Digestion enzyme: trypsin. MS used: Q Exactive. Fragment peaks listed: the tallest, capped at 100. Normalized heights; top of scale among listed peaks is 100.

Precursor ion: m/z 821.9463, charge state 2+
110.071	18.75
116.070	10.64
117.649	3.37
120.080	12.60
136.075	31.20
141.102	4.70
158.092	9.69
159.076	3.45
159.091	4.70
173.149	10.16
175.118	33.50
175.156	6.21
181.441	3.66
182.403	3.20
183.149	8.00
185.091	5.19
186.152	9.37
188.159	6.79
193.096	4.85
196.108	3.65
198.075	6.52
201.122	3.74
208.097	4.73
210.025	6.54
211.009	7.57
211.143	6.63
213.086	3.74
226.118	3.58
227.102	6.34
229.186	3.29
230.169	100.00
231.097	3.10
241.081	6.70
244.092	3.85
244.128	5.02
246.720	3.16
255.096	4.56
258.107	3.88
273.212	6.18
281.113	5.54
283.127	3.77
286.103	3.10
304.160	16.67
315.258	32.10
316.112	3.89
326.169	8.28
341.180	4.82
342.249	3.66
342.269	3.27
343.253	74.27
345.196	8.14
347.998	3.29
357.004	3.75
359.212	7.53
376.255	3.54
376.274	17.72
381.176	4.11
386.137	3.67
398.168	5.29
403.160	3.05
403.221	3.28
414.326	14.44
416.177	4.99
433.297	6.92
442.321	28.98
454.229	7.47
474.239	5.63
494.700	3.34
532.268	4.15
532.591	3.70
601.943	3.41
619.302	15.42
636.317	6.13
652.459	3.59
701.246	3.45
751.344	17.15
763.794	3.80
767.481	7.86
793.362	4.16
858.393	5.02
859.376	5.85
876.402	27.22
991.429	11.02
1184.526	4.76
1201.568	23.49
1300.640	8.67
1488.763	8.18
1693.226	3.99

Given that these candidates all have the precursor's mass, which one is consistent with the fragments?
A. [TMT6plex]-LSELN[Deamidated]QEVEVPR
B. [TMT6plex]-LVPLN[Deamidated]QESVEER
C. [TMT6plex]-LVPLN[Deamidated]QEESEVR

B; [TMT6plex]-LVPLN[Deamidated]QESVEER. Ion types: b and y; matched: 3 for A, 12 for B and 10 for C.

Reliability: secure
Annotated peaks:
- y(1)-NH3, 158.092
- y(1), 175.118
- whole tag, 230.169
- y(2), 304.160
- a(1), 315.258
- internal PLN[Deamidated], 326.169
- b(1), 343.253
- a(2), 414.326
- y(3)-NH3, 416.177
- b(2), 442.321
- internal PLN[Deamidated]Q, 454.229
- y(4), 532.268
- y(5), 619.302
- b(4), 652.459
- b(5), 767.481
- y(7)-H2O, 858.393
- y(7)-NH3, 859.376
- y(7), 876.402
- y(8), 991.429
- y(10), 1201.568
- y(11), 1300.640